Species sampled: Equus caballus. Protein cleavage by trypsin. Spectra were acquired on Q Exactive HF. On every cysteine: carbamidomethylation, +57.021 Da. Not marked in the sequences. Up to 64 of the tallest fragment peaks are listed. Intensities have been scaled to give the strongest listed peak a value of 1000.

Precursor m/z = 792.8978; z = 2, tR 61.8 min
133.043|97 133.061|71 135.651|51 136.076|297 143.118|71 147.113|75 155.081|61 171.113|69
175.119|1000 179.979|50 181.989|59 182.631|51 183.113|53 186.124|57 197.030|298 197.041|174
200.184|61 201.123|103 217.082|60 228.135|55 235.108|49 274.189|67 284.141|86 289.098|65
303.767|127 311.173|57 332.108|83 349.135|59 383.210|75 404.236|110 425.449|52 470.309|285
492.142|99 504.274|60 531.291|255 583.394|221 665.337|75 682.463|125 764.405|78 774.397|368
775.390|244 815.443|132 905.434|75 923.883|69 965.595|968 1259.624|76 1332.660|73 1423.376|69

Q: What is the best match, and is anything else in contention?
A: {"TDDCQPWVLPVVR": "99%"}

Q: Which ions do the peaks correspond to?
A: {"175.119": "y1", "274.189": "y2", "470.309": "y4", "583.394": "y5", "682.463": "y6", "965.595": "y8", "217.082": "b2", "332.108": "b3", "492.142": "b4", "284.141": "internal PW", "289.098": "internal CQ", "383.210": "internal PWV", "133.043": "imm. C(cam)"}

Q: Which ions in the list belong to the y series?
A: y1, y2, y4, y5, y6 and y8.

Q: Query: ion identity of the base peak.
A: m/z 175.119 is assigned as y1, that is, the last residue (R), charge 1+.

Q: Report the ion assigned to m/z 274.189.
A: You are looking at y2 at m/z 274.189, which corresponds to the last 2 residues (VR), charge 1+.

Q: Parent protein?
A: Aspartate aminotransferase, cytoplasmic (GOT1, P08906), residues 43 to 55 (other genes whose proteins hold it: 1).